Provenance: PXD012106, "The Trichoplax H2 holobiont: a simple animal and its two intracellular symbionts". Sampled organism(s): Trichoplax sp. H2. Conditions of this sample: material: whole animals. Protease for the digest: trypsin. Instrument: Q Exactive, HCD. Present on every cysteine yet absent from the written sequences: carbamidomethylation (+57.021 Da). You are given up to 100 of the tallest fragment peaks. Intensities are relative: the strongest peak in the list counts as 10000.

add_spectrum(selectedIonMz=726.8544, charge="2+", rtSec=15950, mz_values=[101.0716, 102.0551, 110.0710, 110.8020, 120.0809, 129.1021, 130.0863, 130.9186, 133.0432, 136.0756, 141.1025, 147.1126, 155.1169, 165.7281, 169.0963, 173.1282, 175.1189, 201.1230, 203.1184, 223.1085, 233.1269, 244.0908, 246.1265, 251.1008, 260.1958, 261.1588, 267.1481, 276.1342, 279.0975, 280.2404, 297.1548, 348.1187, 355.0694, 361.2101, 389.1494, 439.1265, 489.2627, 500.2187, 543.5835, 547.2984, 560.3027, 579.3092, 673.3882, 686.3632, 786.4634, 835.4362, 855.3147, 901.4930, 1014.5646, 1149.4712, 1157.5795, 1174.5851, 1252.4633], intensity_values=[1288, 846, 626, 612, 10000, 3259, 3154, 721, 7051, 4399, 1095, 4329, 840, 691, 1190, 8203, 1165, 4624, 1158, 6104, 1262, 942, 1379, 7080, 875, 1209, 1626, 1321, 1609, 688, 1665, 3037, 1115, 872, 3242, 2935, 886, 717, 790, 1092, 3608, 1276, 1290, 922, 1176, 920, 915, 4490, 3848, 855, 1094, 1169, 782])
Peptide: DYCIDLLAQDVK - confident
PTMs: only the fixed ones; Calculated mass: 1451.6966 Da; Precursor error: -1.6 ppm; Backbone bonds with an ion: 9 of 11; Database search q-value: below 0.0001; Precursor neutral mass: 1451.694 Da; Order not fixed by the main ion series: D1-Y2, D10-V11
Marked peaks: 101.0716 (imm. Q) | 129.1021 (y1-18) | 130.0863 (y1-17) | 133.0432 (imm. C(cam)) | 136.0756 (imm. Y) | 147.1126 (y1) | 251.1008 (a2) | 279.0975 (b2) | 361.2101 (y3) | 389.1494 (CID internal) | 439.1265 (b3) | 489.2627 (y4) | 560.3027 (y5) | 673.3882 (y6) | 786.4634 (y7) | 901.4930 (y8) | 1014.5646 (y9) | 1157.5795 (y10-17)